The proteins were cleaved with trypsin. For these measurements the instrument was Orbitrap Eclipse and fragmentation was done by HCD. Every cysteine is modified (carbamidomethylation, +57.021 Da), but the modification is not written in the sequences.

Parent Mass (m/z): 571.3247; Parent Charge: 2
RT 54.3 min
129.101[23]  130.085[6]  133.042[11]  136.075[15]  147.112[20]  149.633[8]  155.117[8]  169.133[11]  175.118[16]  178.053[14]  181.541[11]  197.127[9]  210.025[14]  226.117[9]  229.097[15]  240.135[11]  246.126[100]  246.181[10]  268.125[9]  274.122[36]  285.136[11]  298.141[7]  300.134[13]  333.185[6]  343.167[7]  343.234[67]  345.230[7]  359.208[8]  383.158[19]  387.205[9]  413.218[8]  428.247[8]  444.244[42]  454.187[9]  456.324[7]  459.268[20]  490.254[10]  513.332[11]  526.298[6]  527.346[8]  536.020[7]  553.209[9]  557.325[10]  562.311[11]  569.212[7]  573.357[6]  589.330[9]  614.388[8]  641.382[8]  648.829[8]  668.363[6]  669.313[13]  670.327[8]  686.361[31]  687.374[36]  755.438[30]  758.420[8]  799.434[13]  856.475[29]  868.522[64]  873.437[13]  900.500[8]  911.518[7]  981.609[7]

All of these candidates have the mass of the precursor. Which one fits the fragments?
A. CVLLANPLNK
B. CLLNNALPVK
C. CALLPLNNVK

Chosen: B (CLLNNALPVK). Matched b and y fragment ions: 2 for A, 10 for B and 3 for C.

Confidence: 99%
What each peak is:
129.101,y1-18
130.085,y1-17
133.042,a1
147.112,y1
169.133,PV-28 internal
197.127,PV internal
246.126,a2
246.181,y2
274.122,b2
343.234,y3
359.208,a3
387.205,b3
456.324,y4
527.346,y5
562.311,precursor-18^2
755.438,y7
868.522,y8
981.609,y9